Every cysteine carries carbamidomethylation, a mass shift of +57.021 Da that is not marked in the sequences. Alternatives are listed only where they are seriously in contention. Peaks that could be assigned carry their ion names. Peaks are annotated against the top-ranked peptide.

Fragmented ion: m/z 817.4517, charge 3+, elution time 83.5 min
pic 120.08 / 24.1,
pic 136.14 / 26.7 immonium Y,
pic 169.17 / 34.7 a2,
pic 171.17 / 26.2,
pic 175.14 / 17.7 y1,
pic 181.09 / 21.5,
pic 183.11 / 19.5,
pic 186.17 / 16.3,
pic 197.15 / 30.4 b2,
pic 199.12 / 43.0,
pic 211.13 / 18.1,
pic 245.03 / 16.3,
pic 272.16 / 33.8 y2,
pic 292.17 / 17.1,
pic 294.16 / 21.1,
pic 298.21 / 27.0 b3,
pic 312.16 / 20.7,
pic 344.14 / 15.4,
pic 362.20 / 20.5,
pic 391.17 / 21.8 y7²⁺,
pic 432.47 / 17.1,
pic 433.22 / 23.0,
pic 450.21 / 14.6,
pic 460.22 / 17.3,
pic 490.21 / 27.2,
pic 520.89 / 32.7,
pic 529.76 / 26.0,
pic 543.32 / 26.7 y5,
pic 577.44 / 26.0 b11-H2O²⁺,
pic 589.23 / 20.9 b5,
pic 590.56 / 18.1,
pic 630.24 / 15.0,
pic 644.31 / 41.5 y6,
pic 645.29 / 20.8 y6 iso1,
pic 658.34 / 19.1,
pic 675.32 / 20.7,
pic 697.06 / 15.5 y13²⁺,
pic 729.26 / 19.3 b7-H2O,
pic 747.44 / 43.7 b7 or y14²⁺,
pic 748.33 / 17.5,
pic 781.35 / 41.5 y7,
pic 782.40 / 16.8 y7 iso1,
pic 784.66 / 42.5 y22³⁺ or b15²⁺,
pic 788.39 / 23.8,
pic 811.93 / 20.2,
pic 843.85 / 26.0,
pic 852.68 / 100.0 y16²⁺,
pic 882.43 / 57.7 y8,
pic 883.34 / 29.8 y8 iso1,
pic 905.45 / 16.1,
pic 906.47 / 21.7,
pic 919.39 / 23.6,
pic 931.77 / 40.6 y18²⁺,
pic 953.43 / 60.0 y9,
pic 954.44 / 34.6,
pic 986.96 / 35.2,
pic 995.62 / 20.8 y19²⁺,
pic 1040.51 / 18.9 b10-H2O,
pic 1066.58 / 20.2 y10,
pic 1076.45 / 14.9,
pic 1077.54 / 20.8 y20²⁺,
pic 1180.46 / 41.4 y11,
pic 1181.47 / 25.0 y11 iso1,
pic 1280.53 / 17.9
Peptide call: VPTYQGTPITLVNLATHTSALPR
Confidence: almost certain
Chemical formula: C110H180N30O33 | Theoretical neutral mass: 2449.3329 Da | Bonds covered: 15 of 22 | Order not shown by the fragments: V1-P2, G6-T7, P8-T10, L11-V12, S19-L21

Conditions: The sample was prepared from Salmonella phage SPN3US. Cleaved with trypsin. Measured on Orbitrap Fusion Lumos. MS2 resolution: low (0.5 m/z tolerance).